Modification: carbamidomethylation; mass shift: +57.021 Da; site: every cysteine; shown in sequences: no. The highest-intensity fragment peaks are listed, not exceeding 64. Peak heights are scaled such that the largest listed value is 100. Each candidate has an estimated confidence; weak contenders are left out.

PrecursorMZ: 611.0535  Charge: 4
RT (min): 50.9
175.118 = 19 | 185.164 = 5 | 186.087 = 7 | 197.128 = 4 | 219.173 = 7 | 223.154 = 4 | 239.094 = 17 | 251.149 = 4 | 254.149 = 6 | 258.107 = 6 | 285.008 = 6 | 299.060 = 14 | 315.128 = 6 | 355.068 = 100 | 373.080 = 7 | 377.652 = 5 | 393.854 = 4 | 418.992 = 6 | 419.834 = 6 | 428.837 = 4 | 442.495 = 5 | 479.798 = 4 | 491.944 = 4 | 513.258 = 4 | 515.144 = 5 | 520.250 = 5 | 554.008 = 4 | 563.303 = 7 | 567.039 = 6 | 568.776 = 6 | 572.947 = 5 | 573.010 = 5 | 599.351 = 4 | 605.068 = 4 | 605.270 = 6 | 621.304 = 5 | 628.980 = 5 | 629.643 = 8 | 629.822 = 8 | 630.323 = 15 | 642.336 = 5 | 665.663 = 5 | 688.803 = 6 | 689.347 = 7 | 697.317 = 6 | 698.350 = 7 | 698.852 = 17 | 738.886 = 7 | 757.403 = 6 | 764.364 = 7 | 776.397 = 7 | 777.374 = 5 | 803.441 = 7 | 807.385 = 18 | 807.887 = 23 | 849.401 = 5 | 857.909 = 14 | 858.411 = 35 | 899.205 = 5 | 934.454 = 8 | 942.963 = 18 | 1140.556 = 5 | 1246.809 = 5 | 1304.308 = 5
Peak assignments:
y1	175.118
b2	186.087
b3	315.128
y9-NH3^2	621.304
y15^3	628.980
y9^2	629.822
y9^2 M+1	630.323
y10-H2O^2	689.347
y10^2	698.350
b13^2	698.852
y12^2	807.385
y12^2 M+1	807.887
y13-NH3^2	849.401
y13^2	857.909
y13^2 M+1	858.411
b16-H2O^2	934.454
y15^2	942.963
y8-NH3	1140.556
Interpretation: ANEQLGLTSMHTLWFREHNR with an M+1 precursor (probable)
Formula: C106H162N34O31S; Cleavages seen: 9 of 19; Precursor neutral mass: 2440.185 Da (M+1 peak)

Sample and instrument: Sample origin: Homo sapiens. Enzyme: trypsin. The method of fragmentation was HCD.